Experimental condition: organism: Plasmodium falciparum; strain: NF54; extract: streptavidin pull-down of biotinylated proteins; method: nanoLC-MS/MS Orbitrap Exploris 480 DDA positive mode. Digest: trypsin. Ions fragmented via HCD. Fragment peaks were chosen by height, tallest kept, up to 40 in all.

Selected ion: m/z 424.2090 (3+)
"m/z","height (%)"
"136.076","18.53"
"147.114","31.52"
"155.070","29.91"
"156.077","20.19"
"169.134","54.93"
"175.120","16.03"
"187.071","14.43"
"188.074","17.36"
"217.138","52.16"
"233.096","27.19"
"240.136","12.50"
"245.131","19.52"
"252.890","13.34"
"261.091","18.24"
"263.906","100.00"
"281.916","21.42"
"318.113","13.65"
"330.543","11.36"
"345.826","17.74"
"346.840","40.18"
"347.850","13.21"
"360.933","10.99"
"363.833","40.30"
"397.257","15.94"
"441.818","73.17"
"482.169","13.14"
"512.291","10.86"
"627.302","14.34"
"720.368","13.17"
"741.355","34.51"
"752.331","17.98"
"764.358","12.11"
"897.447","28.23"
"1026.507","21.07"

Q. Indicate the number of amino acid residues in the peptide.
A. Peptide length = 11 residues.

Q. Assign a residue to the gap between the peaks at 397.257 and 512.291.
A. That is a gap of 115.034, so it matches aspartate (D) (residue mass 115.027).

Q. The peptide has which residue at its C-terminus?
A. Lysine, K.

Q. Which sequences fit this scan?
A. IMEGVNDDHIK (very strong, 99%)

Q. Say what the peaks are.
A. 147.114 -> y1 | 217.138 -> a2 | 245.131 -> b2 | 318.113 -> internal MEG | 397.257 -> y3 | 512.291 -> y4 | 741.355 -> y6 | 897.447 -> y8

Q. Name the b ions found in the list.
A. b2.

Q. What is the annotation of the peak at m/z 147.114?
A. The peak at m/z 147.114 comes from y1, that is, the last residue (K), charge 1+.

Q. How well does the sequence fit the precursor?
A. Theoretical m/z = 424.2081, thus error = +2.2 ppm.

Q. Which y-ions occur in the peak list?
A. y1, y3, y4, y6 and y8.